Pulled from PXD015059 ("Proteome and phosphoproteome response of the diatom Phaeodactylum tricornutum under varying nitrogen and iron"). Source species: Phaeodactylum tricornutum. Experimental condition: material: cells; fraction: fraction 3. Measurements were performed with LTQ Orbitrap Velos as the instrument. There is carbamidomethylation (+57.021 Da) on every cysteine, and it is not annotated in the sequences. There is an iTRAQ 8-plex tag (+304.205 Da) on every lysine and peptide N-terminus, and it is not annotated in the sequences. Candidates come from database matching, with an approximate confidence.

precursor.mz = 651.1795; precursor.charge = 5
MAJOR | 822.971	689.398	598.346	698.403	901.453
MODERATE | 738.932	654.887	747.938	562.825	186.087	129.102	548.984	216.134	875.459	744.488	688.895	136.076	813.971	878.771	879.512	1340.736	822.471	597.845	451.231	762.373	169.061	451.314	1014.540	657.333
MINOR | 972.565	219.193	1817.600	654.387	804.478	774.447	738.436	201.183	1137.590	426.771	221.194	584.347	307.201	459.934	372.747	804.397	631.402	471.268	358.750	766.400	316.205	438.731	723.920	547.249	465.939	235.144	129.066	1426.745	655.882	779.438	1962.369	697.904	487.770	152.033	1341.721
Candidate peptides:
#1 KDASGGAISVLPTKLPFGEQAPR	0.99
Elemental formula: C125[13C]21H243N38[15N]3O41; Calculated mass: 3250.8806 Da; Precursor error: -6.0 ppm; Backbone bonds with an ion: 14 of 22; Precursor neutral mass: 3250.861 Da
Ions assigned: int(GA) = 129.066 | int(GGA) = 186.087 | b2^2 = 426.771 | y8^2 = 451.231 | y4 = 471.268 | y12^3 = 548.984 | b6^2 = 562.825 | b7^2 = 598.346 | int(PTK) = 631.402 | b8^2 = 654.887 | y6 = 657.333 | b9-H2O^2 = 689.398 | b9^2 = 698.403 | y10^2 = 723.920 | b10-H2O^2 = 738.932 | int(LPTK) = 744.488 | b10^2 = 747.938 | y11^2 = 774.447 | y7 = 804.397 | b11^2 = 804.478 | y12-H2O^2 = 813.971 | y12^2 = 822.971 | y13^2 = 879.512 | y8 = 901.453 | y15^2 = 972.565 | y9 = 1014.540